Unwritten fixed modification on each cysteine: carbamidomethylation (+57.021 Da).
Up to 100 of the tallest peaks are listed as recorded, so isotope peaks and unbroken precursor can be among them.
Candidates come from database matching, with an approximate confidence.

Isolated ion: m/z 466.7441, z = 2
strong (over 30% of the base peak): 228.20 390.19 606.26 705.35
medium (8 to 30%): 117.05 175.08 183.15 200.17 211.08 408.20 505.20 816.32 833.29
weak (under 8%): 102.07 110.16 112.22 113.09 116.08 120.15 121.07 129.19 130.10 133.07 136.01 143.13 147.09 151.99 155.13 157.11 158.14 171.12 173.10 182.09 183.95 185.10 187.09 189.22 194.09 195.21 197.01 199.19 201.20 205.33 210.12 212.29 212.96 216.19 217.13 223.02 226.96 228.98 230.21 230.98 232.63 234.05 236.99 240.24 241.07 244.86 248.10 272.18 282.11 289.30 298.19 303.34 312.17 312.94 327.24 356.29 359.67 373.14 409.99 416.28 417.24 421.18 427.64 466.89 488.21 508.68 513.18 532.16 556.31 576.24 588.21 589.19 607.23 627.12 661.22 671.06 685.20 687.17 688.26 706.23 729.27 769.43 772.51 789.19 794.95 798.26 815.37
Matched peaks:
- 175.08: y1
- 390.19: y3
- 505.20: y4
- 606.26: y5
- 705.35: y6
- 833.29: y7
- 417.24: y7^2
- 228.20: b2
- 327.24: b3
- 272.18: y2-NH3
- 373.14: y3-NH3
- 488.21: y4-NH3
- 588.21: y5-H2O
- 589.19: y5-NH3
- 688.26: y6-NH3
- 816.32: y7-NH3
- 408.20: y7-H2O^2
- 210.12: b2-H2O
- 211.08: b2-NH3
- 200.17: a2
- 607.23: y5 iso1
- 706.23: y6 iso1
Best match: VQVTDTNR
Match confidence: 0.99
Alternatives: none close
Modifications: none
Theoretical neutral mass: 931.4723 Da
Matched intensity: 71%
Cleavages seen: 6 of 7
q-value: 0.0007

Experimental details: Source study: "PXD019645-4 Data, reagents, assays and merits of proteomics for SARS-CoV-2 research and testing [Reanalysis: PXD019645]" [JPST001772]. Cell lysates digested, fractionated, analysed by LC-MS/MS on an Orbitrap Fusion Lumos. The peptides result from digestion with trypsin. The experiment used Orbitrap Fusion Lumos as its mass spectrometer. Expect fragment mass errors of up to 0.5 m/z.